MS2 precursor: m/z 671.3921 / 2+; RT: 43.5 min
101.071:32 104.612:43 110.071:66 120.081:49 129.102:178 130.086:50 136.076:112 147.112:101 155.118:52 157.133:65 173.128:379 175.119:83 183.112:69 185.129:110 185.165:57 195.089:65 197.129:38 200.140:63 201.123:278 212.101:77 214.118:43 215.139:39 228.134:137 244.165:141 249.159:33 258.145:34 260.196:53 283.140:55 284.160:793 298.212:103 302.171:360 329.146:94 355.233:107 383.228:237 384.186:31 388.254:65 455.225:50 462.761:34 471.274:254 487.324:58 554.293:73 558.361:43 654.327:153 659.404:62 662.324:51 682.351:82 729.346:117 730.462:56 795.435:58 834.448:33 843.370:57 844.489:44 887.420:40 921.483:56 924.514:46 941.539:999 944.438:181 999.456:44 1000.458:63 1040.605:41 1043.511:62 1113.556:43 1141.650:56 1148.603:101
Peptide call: SLTVPNATAVQIK - confident
Formula: C59H104N16O19
Theoretical neutral mass: 1340.7664 Da
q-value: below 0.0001
Neutral mass: 1340.770 Da
Stretches of unproven order: S1-L2, N6-A7
Assignments:
147.112 y1 +K
260.196 y2 +I
388.254 y3 +Q
487.324 y4 +V
558.361 y5 +A
659.404 y6 +T
844.489 y8 +NA
941.539 y9 +P
471.274 y9(2+)
1040.605 y10 +V
1141.650 y11 +T
201.123 b2 +SL
302.171 b3 +T
129.102 y1-H2O
130.086 y1-NH3
924.514 y9-NH3
462.761 y9-NH3(2+)
183.112 b2-H2O
284.160 b3-H2O
383.228 b4-H2O
173.128 a2
197.129 internal VP
200.140 internal VQ-CO
212.101 internal PN
215.139 internal LT
228.134 internal VQ
283.140 internal PNA
384.186 internal PNAT
455.225 internal PNATA
554.293 internal PNATAV
101.071 Imm-Q

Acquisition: Organism(s): Maribacter sp. MAR_2009_72. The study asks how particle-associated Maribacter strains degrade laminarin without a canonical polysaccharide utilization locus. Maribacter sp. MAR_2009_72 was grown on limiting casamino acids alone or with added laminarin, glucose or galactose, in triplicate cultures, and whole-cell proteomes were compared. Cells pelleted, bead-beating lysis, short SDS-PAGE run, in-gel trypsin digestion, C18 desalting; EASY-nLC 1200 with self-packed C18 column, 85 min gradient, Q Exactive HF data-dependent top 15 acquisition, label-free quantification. Enzyme used for proteolysis: trypsin. Acquisition: HCD on Q Exactive HF.